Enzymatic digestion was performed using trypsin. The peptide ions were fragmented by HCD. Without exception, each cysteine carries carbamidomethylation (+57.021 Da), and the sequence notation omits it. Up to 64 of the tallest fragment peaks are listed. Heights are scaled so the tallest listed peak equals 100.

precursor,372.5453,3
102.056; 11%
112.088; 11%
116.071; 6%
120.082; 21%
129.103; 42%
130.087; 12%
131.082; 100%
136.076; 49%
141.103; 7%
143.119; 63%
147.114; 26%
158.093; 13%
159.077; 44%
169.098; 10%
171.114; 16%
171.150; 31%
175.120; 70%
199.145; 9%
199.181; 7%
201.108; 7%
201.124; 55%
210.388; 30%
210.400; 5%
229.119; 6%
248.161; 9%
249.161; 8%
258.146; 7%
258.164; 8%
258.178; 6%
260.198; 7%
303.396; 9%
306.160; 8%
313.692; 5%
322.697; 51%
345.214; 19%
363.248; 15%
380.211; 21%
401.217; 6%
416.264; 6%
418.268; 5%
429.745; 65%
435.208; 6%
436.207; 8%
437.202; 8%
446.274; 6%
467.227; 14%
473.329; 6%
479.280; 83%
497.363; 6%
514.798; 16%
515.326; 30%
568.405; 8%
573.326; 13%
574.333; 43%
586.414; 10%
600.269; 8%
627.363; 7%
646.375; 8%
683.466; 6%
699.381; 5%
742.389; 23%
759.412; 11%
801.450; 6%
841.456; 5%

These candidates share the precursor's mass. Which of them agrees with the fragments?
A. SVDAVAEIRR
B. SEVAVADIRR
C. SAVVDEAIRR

(C)
The b and y ion matches total 3 for A, 2 for B and 10 for C.

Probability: 99%
Interpreted peaks: 102.056 [imm E], 112.088 [imm R-17], 131.082 [a2], 143.119 [int. AV-28], 158.093 [y1-17], 159.077 [b2], 171.114 [int. AV], 171.150 [int. VV-28], 175.120 [y1], 199.145 [int. VV], 258.146 [b3], 258.178 [y4^2], 313.692 [y5-18^2], 322.697 [y5^2], 380.211 [y6^2], 429.745 [y7^2], 479.280 [y8^2], 514.798 [y9^2], 627.363 [y5-17], 742.389 [y6-17], 759.412 [y6], 841.456 [y7-17]